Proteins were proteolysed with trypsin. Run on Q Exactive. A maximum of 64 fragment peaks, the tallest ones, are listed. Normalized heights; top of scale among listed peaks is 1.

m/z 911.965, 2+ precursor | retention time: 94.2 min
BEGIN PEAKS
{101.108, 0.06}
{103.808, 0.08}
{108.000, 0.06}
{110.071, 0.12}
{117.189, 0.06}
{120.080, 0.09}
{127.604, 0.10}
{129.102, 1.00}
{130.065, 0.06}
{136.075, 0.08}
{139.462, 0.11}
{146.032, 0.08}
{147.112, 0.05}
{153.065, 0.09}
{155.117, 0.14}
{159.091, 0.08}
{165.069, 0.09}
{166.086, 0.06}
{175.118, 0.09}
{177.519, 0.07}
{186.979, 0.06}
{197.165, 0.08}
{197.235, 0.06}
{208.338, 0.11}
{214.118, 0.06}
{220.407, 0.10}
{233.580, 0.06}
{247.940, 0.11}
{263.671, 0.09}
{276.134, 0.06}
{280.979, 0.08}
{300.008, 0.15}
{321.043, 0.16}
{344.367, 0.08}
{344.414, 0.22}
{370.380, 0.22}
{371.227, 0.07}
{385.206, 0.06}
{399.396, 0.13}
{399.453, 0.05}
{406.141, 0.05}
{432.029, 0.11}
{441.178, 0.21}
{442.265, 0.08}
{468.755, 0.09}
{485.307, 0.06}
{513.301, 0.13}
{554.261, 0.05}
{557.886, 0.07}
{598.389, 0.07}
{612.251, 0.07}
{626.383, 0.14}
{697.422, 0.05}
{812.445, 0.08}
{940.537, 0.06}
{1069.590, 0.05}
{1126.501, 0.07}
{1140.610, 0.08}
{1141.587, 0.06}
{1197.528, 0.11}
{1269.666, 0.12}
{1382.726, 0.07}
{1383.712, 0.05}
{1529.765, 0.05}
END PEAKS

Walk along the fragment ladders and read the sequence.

With a charge of 2+, the precursor at m/z 911.965 amounts to 1821.915 Da as a neutral molecule.

y-ion ladder, read starting at the C-terminus, from H2O plus a proton (19.018):
y1 166.086: +147.068 = F
y3 441.178: +275.092 = a gap (could be M(+15.99) + Q, in either order)
y4 554.261: +113.083 = L/I
y(n) 1126.501: +572.240 = a stretch that the mass alone does not identify
y(n) 1197.528: +71.027 = A
The gap from the last y ion to the whole peptide (MH+) is 625.39, which corresponds to a stretch that the mass alone does not identify

b ions, from the N-terminus, starting at a proton (1.007):
b(n) 371.227: +370.220 = a stretch that the mass alone does not identify
b(n) 442.265: +71.038 = A
b(n) 513.301: +71.036 = A
b(n) 626.383: +113.082 = L/I
b(n) 697.422: +71.039 = A
b(n) 812.445: +115.023 = D
b(n) 940.537: +128.092 = K
b(n) 1069.590: +129.053 = E
b(n) 1140.610: +71.020 = A
b(n) 1269.666: +129.056 = E

Putting the steps together: [370.220]AALADKEAEL[275.092]F. This is not a full sequence. Mass does not tell L from I, so L stands for either.

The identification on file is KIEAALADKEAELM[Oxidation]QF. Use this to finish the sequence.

KIE accounts for the 370.220 gap (calc. 370.222).
M[Oxidation]Q accounts for the 275.092 gap (calc. 275.094).
The peptide's calculated mass is 1821.918 Da.

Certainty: almost certain
Peak labels: 101.108 -> a1; 120.080 -> imm F; 166.086 -> y1; 276.134 -> y2-H2O; 371.227 -> b3; 385.206 -> int. IEAA; 441.178 -> y3; 442.265 -> b4; 485.307 -> a5; 513.301 -> b5; 554.261 -> y4; 598.389 -> a6; 626.383 -> b6; 697.422 -> b7; 812.445 -> b8; 940.537 -> b9; 1069.590 -> b10; 1126.501 -> y9; 1140.610 -> b11; 1197.528 -> y10; 1269.666 -> b12; 1382.726 -> b13; 1529.765 -> b14